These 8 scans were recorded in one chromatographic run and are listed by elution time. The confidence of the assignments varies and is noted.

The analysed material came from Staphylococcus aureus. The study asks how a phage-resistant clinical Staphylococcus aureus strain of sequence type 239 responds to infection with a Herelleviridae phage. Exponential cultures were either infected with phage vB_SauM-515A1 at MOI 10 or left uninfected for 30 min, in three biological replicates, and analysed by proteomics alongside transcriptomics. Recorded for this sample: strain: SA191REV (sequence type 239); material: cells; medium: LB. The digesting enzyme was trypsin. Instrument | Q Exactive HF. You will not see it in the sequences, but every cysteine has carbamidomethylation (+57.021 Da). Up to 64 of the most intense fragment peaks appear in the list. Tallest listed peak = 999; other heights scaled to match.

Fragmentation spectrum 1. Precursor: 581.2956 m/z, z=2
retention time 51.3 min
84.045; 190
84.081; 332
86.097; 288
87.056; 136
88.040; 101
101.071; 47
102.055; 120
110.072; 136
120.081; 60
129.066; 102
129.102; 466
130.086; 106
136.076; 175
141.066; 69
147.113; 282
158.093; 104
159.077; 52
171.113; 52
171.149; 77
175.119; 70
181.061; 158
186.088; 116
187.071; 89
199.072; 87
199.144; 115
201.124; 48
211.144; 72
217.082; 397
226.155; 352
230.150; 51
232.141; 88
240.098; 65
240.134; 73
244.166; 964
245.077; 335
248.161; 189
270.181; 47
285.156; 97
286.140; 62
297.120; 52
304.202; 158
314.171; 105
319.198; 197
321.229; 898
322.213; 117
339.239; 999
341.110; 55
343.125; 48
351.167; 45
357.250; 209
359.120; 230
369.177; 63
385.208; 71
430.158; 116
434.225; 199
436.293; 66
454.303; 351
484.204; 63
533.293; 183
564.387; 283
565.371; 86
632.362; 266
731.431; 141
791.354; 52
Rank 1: DENAVVVDATK selected as M+1 (firm)
Modified residues: none
Bonds covered: 9 of 10
Protein's organism: Staphylococcus aureus
Marked peaks:
Imm-E-H2O: 84.045
Imm-K-NH3: 84.081
Imm-N: 87.056
a1: 88.040
Imm-E: 102.055
y1-H2O: 129.102
y1-NH3: 130.086
y1: 147.113
a2: 217.082
y2-H2O: 230.150
b2: 245.077
y2: 248.161
int AVV: 270.181
int NAV: 285.156
int VDA: 286.140
int VVD: 314.171
y3: 319.198
b3-H2O: 341.110
b3: 359.120
int VVDA: 385.208
b4: 430.158
y4: 434.225
y5: 533.293
y6: 632.362
y7: 731.431

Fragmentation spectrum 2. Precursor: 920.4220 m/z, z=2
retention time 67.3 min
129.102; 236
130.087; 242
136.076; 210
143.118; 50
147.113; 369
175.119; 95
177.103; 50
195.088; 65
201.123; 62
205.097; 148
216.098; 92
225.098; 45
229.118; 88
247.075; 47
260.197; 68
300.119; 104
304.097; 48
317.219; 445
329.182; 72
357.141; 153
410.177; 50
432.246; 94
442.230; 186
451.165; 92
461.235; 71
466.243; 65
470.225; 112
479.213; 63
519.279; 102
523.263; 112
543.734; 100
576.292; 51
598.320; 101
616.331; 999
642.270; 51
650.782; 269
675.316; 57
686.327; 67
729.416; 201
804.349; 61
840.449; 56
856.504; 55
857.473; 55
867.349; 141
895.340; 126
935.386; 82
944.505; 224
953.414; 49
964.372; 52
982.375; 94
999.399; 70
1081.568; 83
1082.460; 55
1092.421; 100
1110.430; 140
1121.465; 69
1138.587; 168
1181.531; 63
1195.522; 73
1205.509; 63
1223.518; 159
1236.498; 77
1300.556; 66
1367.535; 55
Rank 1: FGMDSYGHSQLPSDGLK selected as M+1 (firm)
Modified residues: none
Bonds covered: 13 of 16
Marked peaks:
y1-H2O: 129.102
y1-NH3: 130.087
Imm-Y: 136.076
y1: 147.113
a2: 177.103
int GH: 195.088
b2: 205.097
int SQ: 216.098
int HS: 225.098
int MD: 247.075
y2: 260.197
int PSD: 300.119
int GMD: 304.097
y3: 317.219
int SQL: 329.182
int PSDG: 357.141
int GHSQ: 410.177
y4: 432.246
b4: 451.165
int HSQL: 466.243
int PSDGL: 470.225
y5: 519.279
y6-H2O: 598.320
y6: 616.331
y13-NH3²⁺: 686.327
y7: 729.416
y8-NH3: 840.449
y8: 857.473
a8: 867.349
b8: 895.340
y9: 944.505
b9: 982.375
y10: 1081.568
b10-H2O: 1092.421
b10: 1110.430
y11: 1138.587
a11: 1195.522
b11-H2O: 1205.509
b11: 1223.518

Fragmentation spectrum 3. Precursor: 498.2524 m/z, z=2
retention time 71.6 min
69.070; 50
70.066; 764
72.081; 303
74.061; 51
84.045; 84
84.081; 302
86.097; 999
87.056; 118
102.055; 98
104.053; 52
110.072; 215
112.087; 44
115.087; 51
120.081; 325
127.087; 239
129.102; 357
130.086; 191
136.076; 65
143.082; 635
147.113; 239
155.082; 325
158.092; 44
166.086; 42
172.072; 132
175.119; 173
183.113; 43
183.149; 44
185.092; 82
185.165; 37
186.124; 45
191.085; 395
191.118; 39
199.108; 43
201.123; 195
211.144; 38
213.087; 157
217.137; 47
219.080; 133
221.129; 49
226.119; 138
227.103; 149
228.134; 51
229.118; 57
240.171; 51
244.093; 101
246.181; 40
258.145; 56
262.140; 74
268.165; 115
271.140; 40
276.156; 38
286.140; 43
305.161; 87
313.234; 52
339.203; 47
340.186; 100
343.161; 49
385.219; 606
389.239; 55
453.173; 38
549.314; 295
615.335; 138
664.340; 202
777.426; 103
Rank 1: SMIDGAVFR (fair)
Marked peaks:
Imm-V: 72.081
Imm-L/I: 86.097
Imm-M: 104.053
Imm-R-NH3: 112.087
Imm-F: 120.081
y1-NH3: 158.092
y1: 175.119
a2: 191.085
b2: 219.080
int GAV: 228.134
int DGA: 244.093
int IDG: 286.140
y2-NH3: 305.161
int DGAV: 343.161
y5: 549.314
y6: 664.340
y7: 777.426

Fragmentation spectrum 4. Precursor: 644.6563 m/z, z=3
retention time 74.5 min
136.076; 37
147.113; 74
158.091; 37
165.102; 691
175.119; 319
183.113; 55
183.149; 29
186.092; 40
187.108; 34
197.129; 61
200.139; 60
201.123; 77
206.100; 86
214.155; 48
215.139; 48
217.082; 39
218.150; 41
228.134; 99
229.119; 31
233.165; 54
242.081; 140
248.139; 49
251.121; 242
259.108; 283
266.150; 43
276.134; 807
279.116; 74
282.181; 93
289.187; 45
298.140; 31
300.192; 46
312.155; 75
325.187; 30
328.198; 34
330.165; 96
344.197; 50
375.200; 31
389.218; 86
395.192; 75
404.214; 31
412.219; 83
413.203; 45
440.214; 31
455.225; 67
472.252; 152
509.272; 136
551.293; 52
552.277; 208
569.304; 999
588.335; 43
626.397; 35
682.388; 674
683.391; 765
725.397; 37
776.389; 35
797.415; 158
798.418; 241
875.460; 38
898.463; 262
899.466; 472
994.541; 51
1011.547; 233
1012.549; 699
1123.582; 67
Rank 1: MFLNLNSEQQHALDAAK selected as M+2 (good)
Modified residues: none
Bonds covered: 7 of 16
Marked peaks:
y1: 147.113
y2-H2O: 200.139
y2-NH3: 201.123
y2: 218.150
a2: 251.121
b2: 279.116
y3: 289.187
y4: 404.214
y6: 588.335
y7: 725.397

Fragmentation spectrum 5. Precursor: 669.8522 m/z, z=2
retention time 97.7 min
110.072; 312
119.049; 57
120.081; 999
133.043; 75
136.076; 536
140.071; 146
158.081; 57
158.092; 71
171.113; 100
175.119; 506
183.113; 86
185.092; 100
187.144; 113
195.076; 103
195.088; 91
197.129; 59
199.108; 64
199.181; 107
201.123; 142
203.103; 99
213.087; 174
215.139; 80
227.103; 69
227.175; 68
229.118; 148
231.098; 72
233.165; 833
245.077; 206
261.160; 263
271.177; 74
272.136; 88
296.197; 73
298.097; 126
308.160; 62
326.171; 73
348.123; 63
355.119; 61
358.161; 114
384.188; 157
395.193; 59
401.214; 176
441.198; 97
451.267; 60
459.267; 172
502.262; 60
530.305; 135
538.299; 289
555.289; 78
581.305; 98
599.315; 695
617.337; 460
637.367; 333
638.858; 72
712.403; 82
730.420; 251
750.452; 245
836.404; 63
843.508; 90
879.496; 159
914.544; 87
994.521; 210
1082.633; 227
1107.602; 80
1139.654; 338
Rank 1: ETLDELVSYIR selected as M+1 (firm)
Modified residues: none
Bonds covered: 8 of 10
Protein's organism: Staphylococcus aureus
Marked peaks:
Imm-Y: 136.076
y1-NH3: 158.092
y1: 175.119
a2: 203.103
b2-H2O: 213.087
b2: 231.098
y2-NH3: 271.177
b3-H2O: 326.171
int LDE: 358.161
b4-H2O: 441.198
y3: 451.267
y4: 538.299
y5: 637.367
y6: 750.452
y7: 879.496
y8: 994.521
y9: 1107.602

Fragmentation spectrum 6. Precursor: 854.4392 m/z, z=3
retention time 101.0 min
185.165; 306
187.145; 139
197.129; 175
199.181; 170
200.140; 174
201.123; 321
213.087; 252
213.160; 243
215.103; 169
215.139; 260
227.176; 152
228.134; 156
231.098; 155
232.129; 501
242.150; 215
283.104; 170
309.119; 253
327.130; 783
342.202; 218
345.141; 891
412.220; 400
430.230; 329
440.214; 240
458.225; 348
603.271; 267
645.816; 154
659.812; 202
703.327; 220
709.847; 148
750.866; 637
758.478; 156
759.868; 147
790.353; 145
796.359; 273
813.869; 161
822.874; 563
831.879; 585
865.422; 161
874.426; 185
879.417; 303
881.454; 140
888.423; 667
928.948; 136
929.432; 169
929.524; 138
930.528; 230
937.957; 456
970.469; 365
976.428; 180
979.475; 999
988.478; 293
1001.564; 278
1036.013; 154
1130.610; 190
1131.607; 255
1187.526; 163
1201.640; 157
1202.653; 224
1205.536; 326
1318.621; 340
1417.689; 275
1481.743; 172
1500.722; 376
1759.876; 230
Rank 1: ETNIPVFHDDQHGTAIVTLAGLVN (good)
Modified residues: none
Mass error: +1.4 ppm
Bonds covered: 9 of 23
Peptide ends: one end was not made by the enzyme
Marked peaks:
int IV-CO: 185.165
int TL-CO: 187.145
int PV: 197.129
int NI-CO: 200.140
int VT: 201.123
b2-H2O: 213.087
int IV: 213.160
y2-NH3: 215.103
int TL: 215.139
int NI: 228.134
b2: 231.098
y2: 232.129
int LAG: 242.150
b3-H2O: 327.130
b3: 345.141
a4: 430.230
b4-H2O: 440.214
b4: 458.225
b14²⁺: 796.359
b15-H2O²⁺: 822.874
b15²⁺: 831.879
b16-H2O²⁺: 879.417
b16²⁺: 888.423
b17-H2O²⁺: 928.948
b17²⁺: 937.957
b18-H2O²⁺: 979.475
b18²⁺: 988.478
b19-H2O²⁺: 1036.013

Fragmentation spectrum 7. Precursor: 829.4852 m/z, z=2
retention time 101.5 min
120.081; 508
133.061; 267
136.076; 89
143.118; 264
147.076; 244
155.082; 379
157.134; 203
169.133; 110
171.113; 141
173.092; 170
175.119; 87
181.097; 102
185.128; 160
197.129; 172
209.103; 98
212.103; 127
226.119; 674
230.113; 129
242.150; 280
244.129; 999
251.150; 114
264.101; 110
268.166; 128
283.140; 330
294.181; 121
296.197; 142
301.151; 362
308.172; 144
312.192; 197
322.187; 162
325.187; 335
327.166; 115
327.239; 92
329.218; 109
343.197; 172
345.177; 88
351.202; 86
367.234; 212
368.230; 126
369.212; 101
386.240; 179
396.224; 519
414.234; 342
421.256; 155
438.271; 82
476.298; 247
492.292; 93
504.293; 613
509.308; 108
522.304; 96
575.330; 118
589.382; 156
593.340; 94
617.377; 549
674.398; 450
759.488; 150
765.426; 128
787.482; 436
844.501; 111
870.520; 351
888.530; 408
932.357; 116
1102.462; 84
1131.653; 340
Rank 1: ATAIGIPVVAHLGLTPQ (fair); or ATAGIIPVVAHLGLTPQ (speculative)
Marked peaks (top candidate):
y1: 147.076
b2-H2O: 155.082
b2: 173.092
b3-H2O: 226.119
int AIG: 242.150
b3: 244.129
int GIP: 268.166
int LTP-H2O: 294.181
int PVV: 296.197
int VAH: 308.172
int LTP: 312.192
int AHL: 322.187
y3-H2O: 327.166
int TAIG: 343.197
y3: 345.177
int GIPV: 367.234
int GLTP: 369.212
a5: 386.240
b5-H2O: 396.224
b5: 414.234
int VAHL: 421.256
int PVVAH: 504.293
b6-H2O: 509.308
int PVVAHL: 617.377
y7: 765.426
y11: 1131.653

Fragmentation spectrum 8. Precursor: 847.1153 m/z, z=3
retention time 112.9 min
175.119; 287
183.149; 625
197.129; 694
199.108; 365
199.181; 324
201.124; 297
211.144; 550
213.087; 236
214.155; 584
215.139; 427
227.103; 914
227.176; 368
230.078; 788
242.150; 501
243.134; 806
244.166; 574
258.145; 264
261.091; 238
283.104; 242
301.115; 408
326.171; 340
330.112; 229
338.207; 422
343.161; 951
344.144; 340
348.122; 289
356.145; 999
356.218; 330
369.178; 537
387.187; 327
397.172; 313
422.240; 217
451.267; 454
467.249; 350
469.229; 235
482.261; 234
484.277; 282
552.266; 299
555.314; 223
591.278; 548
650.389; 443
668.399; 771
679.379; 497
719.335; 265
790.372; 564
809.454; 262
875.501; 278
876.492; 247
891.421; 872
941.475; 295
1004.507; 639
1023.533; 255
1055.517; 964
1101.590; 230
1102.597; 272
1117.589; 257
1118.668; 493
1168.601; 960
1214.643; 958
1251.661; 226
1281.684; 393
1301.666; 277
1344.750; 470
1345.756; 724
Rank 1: QILELAPEELTSPLLTAQWEEK selected as M+1 (firm)
Modified residues: none
Bonds covered: 12 of 21
Protein's organism: Staphylococcus aureus
Marked peaks:
a2: 214.155
b2: 242.150
y2-H2O: 258.145
b3-NH3: 338.207
int PEE: 356.145
int ILE: 356.218
y3-H2O: 387.187
b4-NH3: 467.249
int PEEL: 469.229
b4: 484.277
y4: 591.278
b6-H2O: 650.389
b6: 668.399
y5: 719.335
y6: 790.372
y7: 891.421
y8: 1004.507
b9: 1023.533
y9: 1117.589
y10: 1214.643
y11: 1301.666